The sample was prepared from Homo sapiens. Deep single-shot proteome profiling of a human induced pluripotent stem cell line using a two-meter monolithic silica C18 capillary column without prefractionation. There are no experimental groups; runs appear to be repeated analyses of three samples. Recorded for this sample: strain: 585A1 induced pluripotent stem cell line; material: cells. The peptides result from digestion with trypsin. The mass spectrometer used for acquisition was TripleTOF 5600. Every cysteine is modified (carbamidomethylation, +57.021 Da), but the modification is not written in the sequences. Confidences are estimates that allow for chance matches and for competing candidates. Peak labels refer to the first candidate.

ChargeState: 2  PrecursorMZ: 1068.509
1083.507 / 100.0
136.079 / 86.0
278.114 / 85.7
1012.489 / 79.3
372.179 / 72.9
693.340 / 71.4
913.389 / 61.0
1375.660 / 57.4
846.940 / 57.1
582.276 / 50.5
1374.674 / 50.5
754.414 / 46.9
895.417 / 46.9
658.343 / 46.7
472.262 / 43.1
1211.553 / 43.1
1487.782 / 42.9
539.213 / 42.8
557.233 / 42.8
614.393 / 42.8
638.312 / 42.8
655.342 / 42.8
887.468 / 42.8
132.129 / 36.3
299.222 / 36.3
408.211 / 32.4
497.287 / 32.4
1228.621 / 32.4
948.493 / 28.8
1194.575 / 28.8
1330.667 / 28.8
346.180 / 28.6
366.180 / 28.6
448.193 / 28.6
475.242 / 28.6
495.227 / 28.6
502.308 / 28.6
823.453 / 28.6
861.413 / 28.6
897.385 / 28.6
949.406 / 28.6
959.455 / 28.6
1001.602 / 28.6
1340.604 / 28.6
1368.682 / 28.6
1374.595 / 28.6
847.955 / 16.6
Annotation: 557.233 [y4] | 913.389 [y7] | 1012.489 [y8] | 1083.507 [y9] | 1211.553 [y10] | 278.114 [b2]
Assignment: YNLEELYQAVENLCSYK
P(correct): 90%
Mods: only the fixed ones; Theoretical neutral mass: 2134.9881 Da; Share of listed intensity explained: 21%; Backbone bonds with an ion: 6 of 16; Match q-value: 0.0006; From protein: Cullin-4B (CUL4B, Q13620); Species: Homo sapiens